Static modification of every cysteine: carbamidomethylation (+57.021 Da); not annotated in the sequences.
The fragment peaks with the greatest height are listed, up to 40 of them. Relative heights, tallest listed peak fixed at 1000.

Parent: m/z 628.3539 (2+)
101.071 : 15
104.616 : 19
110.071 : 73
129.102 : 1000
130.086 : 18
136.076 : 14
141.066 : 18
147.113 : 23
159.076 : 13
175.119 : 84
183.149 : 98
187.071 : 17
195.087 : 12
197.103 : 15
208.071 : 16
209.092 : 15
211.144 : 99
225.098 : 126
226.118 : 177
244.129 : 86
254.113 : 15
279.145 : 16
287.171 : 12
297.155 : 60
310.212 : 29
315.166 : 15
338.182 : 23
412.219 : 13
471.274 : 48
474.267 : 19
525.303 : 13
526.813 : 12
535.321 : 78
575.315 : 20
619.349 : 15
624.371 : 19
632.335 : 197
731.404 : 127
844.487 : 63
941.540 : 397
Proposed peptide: ADKPLVGTGIER
ID confidence: secure, 99%
Other possibilities: nothing close
Modifications: none
Mass error: +0.0 ppm
Matched intensity: 40%
Protein match: DNA-directed RNA polymerase subunit beta (rpoB, B6ENR3)
Residues: 695-706
Protein's organism: Aliivibrio salmonicida
Explained peaks: 159.076 -> a2, 175.119 -> y1, 187.071 -> b2, 287.171 -> a3, 297.155 -> b3-H2O, 310.212 -> int(PLV), 315.166 -> b3, 412.219 -> b4, 471.274 -> y9++, 474.267 -> y4, 525.303 -> b5, 526.813 -> y10-NH3++, 535.321 -> y10++, 575.315 -> y5, 619.349 -> p-H2O++, 624.371 -> b6, 632.335 -> y6, 731.404 -> y7, 844.487 -> y8, 941.540 -> y9

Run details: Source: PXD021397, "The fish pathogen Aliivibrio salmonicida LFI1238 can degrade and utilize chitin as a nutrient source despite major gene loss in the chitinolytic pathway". Sample organism: Aliivibrio salmonicida LFI1238. Recorded for this sample: strain: LFI1238; medium: minimal medium with 1% beta-chitin as sole carbon source; time: mid-exponential phase. Proteins were subjected to digestion with trypsin. Instrument: Q Exactive, HCD.